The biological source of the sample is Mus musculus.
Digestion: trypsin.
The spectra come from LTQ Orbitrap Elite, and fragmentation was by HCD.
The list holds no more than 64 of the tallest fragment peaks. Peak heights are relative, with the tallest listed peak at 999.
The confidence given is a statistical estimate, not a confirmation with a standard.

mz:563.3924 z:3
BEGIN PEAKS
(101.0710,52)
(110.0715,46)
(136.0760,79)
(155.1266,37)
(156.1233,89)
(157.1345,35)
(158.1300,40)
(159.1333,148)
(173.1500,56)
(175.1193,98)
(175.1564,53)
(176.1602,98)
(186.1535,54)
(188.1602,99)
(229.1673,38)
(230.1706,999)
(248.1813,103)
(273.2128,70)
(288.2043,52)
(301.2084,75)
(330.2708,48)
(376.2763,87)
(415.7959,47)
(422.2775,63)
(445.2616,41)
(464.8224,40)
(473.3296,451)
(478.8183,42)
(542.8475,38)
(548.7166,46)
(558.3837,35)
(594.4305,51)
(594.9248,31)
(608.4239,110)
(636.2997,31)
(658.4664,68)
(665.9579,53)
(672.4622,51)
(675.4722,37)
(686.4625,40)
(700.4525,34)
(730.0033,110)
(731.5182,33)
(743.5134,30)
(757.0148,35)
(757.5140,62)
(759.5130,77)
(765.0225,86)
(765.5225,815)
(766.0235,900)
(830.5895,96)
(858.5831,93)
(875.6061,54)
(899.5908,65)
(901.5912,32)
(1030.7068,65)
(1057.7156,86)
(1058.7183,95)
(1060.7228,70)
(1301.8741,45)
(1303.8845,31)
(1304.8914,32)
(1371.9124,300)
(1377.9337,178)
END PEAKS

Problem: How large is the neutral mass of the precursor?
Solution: Neutral mass = 3 × (m/z − 1.00728) = 1687.155 Da.

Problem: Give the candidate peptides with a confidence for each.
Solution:
* (tmt)-AK(tmt)TVK(tmt)PK(tmt)	0.95

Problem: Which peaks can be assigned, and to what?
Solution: y1 376.2763 | y2 473.3296 | y3 830.5895 | y3^2 415.7959 | y5 1030.7068 | b1 301.2084 | b2 658.4664 | b3 759.5130 | b4 858.5831 | b5^2 608.4239 | a1 273.2128 | a3 731.5182 | cleaved tag 230.1706

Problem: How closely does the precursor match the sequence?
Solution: Referenced to the computed m/z of 563.3917, the error is +1.3 ppm.